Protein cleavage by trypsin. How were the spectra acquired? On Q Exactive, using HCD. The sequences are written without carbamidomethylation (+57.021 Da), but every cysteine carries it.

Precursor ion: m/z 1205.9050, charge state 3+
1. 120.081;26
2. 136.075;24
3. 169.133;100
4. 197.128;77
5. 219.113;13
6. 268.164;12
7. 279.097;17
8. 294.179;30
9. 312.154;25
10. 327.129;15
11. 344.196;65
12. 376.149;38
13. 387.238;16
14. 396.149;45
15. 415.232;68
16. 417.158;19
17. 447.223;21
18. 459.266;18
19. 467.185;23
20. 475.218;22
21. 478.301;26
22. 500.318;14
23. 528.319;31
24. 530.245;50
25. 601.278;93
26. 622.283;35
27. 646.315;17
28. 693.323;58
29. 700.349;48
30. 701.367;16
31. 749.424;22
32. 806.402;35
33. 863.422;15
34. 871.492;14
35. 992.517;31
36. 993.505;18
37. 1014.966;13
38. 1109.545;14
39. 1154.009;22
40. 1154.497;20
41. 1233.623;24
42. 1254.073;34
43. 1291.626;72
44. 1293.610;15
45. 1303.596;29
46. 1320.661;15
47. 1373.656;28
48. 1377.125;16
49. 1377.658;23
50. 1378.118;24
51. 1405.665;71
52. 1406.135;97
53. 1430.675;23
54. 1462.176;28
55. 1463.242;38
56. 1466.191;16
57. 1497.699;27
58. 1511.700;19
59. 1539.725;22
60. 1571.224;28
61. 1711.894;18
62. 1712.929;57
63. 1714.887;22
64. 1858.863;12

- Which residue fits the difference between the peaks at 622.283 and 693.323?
  Delta = 71.040; match: alanine (A) (residue mass 71.037).

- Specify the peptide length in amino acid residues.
  The peptide has 31 residues.

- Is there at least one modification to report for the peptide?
  Yes, this peptide carries oxidation on M17.

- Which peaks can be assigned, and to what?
  y2 +FK 294.179, y4 +AI 478.301, y6 +RD 749.424, y8 +QD 992.517, y11 +PSD 1291.626, y11 2+ 646.315, y13 +GY 1511.700, y17 2+ 1014.966, y19 2+ +YD 1154.009, y21 2+ +TV 1254.073, y22 2+ +V 1303.596, y23 2+ +F 1377.125, y24 2+ +G 1405.665, y25 2+ +L 1462.176, y26 2+ +A 1497.699, y27 2+ +F 1571.224, b2 +YD 279.097, b3 +P 376.149, b4 +V 475.218, b5 +F 622.283, b6 +A 693.323, b7 +L 806.402, b8 +G 863.422, b10 +FV 1109.545, a4 447.223, int DPV 312.154, int PVF 344.196, int PVFA 415.232, int PVFAL 528.319, immonium F 120.081, immonium Y 136.075

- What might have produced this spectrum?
  YDPVFALGFVTVYDQLM[Oxidation]EGYPSDQDRDAIFK
How sure: confident

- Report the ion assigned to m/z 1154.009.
  The ion y19 2+ accounts for m/z 1154.009: the last 19 residues (YDQLMEGYPSDQDRDAIFK), charge 2+.

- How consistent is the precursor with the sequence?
  The error is +0.4 ppm, given a calculated m/z of 1205.9045.

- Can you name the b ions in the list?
  b2, b3, b4, b5, b6, b7, b8 and b10.

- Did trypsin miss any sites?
  Missed sites: 1, after R26.